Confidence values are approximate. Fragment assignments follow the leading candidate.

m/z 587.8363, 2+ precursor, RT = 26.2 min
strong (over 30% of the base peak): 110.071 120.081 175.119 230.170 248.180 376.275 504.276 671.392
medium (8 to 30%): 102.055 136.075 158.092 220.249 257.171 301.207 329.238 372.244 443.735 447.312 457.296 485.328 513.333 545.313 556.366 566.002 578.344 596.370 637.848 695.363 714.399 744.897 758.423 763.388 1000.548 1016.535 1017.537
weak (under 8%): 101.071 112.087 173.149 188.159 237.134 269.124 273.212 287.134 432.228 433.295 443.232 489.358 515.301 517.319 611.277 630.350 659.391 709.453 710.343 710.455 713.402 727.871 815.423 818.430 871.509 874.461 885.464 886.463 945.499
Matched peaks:
  175.119 y1
  504.276 y4
  874.461 y8
  301.207 b1
  372.244 b2
  485.328 b3
  556.366 b4
  671.392 b5
  758.423 b6
  871.509 b7
  1000.548 b8
  158.092 y1-NH3
  287.134 y2-NH3
  273.212 a1
  102.055 imm E
  112.087 imm R-NH3
  230.170 whole tag
Interpretation: (+229.16)-AALADSLER
Probability: 99%
Elemental formula: C47[13C]4H88N13[15N]O17
Error: +2.0 ppm
Matched intensity: 35%
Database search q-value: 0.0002
Order taken from the database: none

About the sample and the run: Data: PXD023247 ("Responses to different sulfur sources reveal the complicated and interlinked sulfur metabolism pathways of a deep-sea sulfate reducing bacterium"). The sample originates from Oceanidesulfovibrio marinus. Conditions of this sample: run type: fraction series; strain: CS1; material: cells. Proteolysis was carried out with trypsin. Instrument: Q Exactive Plus, HCD.